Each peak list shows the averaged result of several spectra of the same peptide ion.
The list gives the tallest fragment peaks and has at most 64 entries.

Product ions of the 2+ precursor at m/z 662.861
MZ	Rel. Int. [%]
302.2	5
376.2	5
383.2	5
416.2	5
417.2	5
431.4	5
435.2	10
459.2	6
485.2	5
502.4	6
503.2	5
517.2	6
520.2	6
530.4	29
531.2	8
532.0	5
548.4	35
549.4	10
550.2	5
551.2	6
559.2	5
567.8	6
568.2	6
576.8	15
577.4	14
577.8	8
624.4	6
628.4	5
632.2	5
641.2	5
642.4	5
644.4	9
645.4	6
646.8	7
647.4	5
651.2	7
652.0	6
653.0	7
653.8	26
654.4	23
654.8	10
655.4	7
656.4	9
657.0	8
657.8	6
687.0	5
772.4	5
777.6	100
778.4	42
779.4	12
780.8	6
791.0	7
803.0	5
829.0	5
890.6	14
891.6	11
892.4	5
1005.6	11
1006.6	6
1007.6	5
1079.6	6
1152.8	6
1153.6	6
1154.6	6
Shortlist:
1) ATFDLPYTGIVK | secure, 99%
Elemental formula: C63H97N13O18; Calculated mass: 1323.7075 Da; Intensity explained: 51%; Backbone bonds with an ion: 7 of 11; Stretches of unproven order: A1-T2, Y7-T8, G9-I10, V11-K12
Explained peaks: 777.6 y(7) | 778.4 y(7) isotope | 548.4 b(5) | 530.4 b(5)-H2O | 653.8 precursor-H2O²⁺ | 576.8 y(10)²⁺ | 890.6 y(8) | 1005.6 y(9) | 549.4 b(5) isotope | 435.2 b(4) | 645.4 b(6) | 1152.8 y(10) | 1079.6 b(10) | 1006.6 y(9) isotope | 417.2 b(4)-H2O | 416.2 y(4) | 302.2 b(3)-H2O

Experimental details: The sample analysed here came from Danio rerio. Peptides were fragmented with CID. Low-resolution MS/MS; allow 0.5 m/z on fragment masses.